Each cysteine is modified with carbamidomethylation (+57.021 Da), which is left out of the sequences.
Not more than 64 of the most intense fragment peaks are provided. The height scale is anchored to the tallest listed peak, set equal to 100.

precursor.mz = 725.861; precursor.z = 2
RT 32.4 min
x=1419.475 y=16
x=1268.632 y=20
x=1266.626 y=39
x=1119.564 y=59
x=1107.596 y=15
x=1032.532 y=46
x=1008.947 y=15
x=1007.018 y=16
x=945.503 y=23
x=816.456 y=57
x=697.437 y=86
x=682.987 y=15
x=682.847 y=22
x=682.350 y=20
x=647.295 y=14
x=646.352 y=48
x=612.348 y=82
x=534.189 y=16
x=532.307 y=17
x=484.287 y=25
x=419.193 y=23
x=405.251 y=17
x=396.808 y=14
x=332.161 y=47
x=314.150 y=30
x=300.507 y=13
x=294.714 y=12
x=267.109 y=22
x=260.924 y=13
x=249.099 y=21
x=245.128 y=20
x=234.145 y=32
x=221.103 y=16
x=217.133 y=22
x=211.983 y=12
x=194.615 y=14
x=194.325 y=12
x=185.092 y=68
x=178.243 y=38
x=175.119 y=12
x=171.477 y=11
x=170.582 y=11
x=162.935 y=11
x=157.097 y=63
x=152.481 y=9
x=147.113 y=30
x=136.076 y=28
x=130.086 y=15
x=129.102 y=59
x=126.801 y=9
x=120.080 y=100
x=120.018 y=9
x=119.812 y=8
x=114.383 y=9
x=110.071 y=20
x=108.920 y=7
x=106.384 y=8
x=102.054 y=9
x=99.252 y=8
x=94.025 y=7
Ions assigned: immonium F = 120.080 | b2 = 185.092 | a2 = 157.097 | y1-H2O = 129.102 | y11 = 1119.564 | y8 = 816.456 | y6 = 646.352 | b3 = 332.161 | y10 = 1032.532 | y12 = 1266.626 | y2 = 234.145 | b3-H2O = 314.150 | y1 = 147.113 | b4 = 419.193 | y9 = 945.503 | y13 2+ iso1 = 682.847 | int PF-CO = 217.133 | int PF = 245.128 | y13 2+ = 682.350 | y5 = 532.307 | y1-NH3 = 130.086 | immonium E = 102.054
Plausible peptides:
1. SPFSSEGINQGLSK 99%
Modified residues: none
Cleavages seen: 10 of 13
Residues whose order the peaks leave open: G7-I8, Q10-L12

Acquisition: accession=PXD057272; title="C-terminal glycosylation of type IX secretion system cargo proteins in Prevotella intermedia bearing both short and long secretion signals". The origin of the sample is Prevotella intermedia ATCC 25611 = DSM 20706. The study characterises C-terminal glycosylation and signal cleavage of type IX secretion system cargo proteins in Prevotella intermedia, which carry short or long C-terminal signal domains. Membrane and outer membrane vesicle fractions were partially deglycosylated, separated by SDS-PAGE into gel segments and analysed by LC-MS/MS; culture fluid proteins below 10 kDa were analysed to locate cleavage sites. Sample conditions: strain: ATCC 25611; medium: brain-heart infusion and tryptic soy broth with hemin, vitamin K and cysteine; time: 24 h growth. For digestion, trypsin was used. Source instrument: Orbitrap Fusion Lumos.